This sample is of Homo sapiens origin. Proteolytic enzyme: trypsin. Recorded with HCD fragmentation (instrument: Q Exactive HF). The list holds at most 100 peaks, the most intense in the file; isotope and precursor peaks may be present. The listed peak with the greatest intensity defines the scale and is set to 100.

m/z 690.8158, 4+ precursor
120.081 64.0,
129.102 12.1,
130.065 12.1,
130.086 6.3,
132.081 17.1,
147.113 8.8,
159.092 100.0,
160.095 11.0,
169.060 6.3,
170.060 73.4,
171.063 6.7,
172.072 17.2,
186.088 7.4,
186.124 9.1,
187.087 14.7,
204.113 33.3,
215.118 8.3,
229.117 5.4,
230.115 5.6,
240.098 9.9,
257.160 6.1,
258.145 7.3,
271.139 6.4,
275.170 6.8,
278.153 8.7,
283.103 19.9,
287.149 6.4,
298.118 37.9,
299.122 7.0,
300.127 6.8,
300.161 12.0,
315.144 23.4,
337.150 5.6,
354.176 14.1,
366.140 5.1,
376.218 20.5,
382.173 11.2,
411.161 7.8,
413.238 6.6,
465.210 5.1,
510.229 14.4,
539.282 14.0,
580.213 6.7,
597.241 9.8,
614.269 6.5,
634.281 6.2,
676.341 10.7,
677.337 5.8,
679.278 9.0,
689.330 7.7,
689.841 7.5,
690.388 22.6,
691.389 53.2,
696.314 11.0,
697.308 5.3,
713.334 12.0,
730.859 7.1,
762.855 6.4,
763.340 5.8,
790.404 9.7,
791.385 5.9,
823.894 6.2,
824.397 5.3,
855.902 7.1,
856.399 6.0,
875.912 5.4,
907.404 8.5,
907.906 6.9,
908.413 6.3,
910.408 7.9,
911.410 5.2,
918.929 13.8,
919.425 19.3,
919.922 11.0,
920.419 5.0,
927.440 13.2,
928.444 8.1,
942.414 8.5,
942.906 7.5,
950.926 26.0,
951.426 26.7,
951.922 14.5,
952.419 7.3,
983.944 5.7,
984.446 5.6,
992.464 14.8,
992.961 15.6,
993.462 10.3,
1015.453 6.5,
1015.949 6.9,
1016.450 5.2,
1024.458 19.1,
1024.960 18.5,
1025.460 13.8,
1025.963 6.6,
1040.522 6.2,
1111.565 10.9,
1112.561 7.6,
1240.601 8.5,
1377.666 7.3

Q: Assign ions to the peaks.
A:
  159.092 Imm-W
  120.081 Imm-F
  298.118 b_2-NH3
  951.426 y_16^2 13C
  950.926 y_16^2
  315.144 b_2
  376.218 y_3
  919.425 y_16-CH4SO^2 13C
  1024.458 y_17^2
  1024.960 y_17^2 13C
  172.072 int(GN)
  992.961 y_17-CH4SO^2 13C
  992.464 y_17-CH4SO^2
  951.922 y_16^2 13C2
  539.282 y_4
  1025.460 y_17^2 13C2
  918.929 y_16-CH4SO^2
  927.440 y_7
  129.102 y_1-H2O
  713.334 b_6
  160.095 Imm-W 13C
  696.314 b_6-NH3
  919.922 y_16-CH4SO^2 13C2
  1111.565 y_9
  676.341 y_5
  993.462 y_17-CH4SO^2 13C2
  597.241 b_5-NH3
  147.113 y_1
  907.404 y_15^2
  1240.601 y_10
  942.414 y_16-NH3^2
  928.444 y_7 13C
  910.408 y_7-NH3
  1112.561 y_9 13C
  186.088 int(QG)
  1377.666 y_11
  952.419 y_16^2 13C3
  258.145 y_2-NH3
  855.902 y_14^2
  299.122 b_2-NH3 13C
  907.906 y_15^2 13C
  1015.949 y_17-H2O^2 13C
  275.170 y_2
  300.127 int(QGN)
  1025.963 y_17^2 13C3
  614.269 b_5
  1015.453 y_17-H2O^2
  762.855 y_12^2
  287.149 a_2
  271.139 int(GNV)
  908.413 y_15^2 13C2
  130.086 y_1-NH3
  1040.522 y_8
  634.281 y_16^3
  257.160 y_2-H2O
  856.399 y_14^2 13C
  230.115 int(TQ)
  1016.450 y_17-H2O^2 13C2
  911.410 y_7-NH3 13C
  920.419 y_16-CH4SO^2 13C3

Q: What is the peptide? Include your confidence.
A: WQQGNVFSCSVM(+15.99)HEALHNHYTQK, probability 0.98